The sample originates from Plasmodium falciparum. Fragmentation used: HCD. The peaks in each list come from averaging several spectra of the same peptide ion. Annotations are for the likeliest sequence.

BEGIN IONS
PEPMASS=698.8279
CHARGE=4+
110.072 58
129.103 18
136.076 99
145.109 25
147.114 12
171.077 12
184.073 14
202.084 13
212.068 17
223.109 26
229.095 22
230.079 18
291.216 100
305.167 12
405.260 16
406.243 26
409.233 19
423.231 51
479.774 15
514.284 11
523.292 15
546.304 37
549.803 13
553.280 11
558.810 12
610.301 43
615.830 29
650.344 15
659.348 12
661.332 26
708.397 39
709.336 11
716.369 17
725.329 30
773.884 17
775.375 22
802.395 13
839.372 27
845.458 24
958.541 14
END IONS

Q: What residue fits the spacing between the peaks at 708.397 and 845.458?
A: The residue mass of histidine (H) is 137.059, which matches the gap of 137.061.

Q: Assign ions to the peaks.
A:
- y(1), 291.216
- y(2), 406.243
- y(3), 553.280
- y(4), 610.301
- b(4)^2, 305.167
- b(5), 708.397
- b(6), 845.458
- b(6)^2, 423.231
- b(7), 958.541
- b(7)^2, 479.774
- b(8)^2, 523.292
- b(9)^2, 558.810
- b(10)^2, 615.830
- b(11)^2, 659.348
- b(12)^2, 716.369
- b(13)^2, 773.884
- b(14)^2, 802.395
- y(4)-CH4SO, 546.304
- b(8)-H2O^2, 514.284
- b(9)-H2O^2, 549.803
- b(11)-H2O^2, 650.344
- int NS-H2O, 184.073
- int NS, 202.084
- int NN, 229.095
- int ND, 230.079
- imm. H, 110.072
- imm. Y, 136.076
- tag ion, 145.109

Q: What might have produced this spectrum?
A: (+144.10)-VHNNVHISANSNDGTSYNNGM(+15.99)DK(+144.10)
Conf.: near certain

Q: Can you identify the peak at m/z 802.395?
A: m/z: 802.395 | Ion: b(14)^2 | Description: the first 14 residues (VHNNVHISANSNDG), charge 2+

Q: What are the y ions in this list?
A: y1, y2, y3 and y4.